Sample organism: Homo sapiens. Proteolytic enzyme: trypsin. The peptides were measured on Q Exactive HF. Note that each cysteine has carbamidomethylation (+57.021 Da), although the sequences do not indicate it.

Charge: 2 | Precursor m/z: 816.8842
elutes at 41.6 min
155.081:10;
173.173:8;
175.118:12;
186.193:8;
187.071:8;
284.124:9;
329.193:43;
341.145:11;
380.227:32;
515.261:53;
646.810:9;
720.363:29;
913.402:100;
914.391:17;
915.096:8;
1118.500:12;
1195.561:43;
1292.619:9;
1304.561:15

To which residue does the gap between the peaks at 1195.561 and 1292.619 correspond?
A difference of 97.058 is observed; it matches proline (P), residue mass 97.053.

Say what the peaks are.
  175.118 y1
  329.193 y3
  515.261 y5
  913.402 y9
  1195.561 y12
  1292.619 y13
  646.810 y13++
  155.081 b2
  284.124 b3
  341.145 b4
  720.363 b8
  1118.500 b12
  1304.561 b14
  187.071 internal EG
  380.227 internal PPGK

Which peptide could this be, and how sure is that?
{"GPEGPPGKPGEDGEPGR": "confident"}